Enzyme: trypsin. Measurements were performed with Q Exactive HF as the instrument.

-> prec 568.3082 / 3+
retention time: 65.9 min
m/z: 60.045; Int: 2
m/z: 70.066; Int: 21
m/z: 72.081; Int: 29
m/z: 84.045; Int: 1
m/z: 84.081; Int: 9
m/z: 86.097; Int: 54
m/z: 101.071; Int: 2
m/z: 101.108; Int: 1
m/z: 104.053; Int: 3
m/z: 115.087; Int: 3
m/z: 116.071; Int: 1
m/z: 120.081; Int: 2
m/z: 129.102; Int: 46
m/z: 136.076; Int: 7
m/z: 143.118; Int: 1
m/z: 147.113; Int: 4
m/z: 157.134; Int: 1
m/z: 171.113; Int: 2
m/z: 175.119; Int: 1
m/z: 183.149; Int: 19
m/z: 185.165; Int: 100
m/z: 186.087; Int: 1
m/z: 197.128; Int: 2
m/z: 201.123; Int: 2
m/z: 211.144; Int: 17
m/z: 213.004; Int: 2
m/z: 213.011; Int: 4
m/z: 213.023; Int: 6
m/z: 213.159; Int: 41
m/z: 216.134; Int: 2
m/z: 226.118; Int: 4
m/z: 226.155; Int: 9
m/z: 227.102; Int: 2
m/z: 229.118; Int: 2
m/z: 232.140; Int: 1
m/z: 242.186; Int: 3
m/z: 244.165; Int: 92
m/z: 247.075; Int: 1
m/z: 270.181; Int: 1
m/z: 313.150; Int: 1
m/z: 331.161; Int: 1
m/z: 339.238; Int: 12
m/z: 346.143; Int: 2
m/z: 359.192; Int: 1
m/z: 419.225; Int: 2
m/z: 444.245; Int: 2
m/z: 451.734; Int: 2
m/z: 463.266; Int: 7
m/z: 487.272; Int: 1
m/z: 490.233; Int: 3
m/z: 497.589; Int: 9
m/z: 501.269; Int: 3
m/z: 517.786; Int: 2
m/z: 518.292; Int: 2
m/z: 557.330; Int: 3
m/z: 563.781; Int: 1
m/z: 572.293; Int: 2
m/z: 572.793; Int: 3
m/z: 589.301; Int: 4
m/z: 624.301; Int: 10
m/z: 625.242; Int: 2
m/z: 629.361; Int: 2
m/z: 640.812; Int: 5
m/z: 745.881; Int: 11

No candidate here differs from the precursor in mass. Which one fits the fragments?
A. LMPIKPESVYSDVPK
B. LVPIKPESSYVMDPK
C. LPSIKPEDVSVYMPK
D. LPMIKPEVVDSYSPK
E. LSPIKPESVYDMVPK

B, namely LVPIKPESSYVMDPK. Matched b and y ions per candidate: 2 for A, 8 for B, 4 for C, 3 for D and 5 for E.

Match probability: 0.99
Fragment assignments: 60.045 [imm S]; 70.066 [imm P]; 72.081 [imm V]; 84.045 [imm E-18]; 84.081 [imm K-17]; 86.097 [imm L/I]; 101.108 [imm K]; 104.053 [imm M]; 129.102 [y1-18]; 136.076 [imm Y]; 147.113 [y1]; 183.149 [int(PI-28)]; 185.165 [a2]; 197.128 [int(VP)]; 211.144 [int(PI)]; 213.159 [b2]; 226.155 [y2-18]; 227.102 [int(PE)]; 242.186 [int(IK)]; 244.165 [y2]; 247.075 [int(MD)]; 339.238 [int(PIK)]; 346.143 [int(VMD)]; 359.192 [y3]; 490.233 [y4]; 497.589 [y13(3+)]; 589.301 [y5]; 640.812 [y11(2+)]; 745.881 [y13(2+)]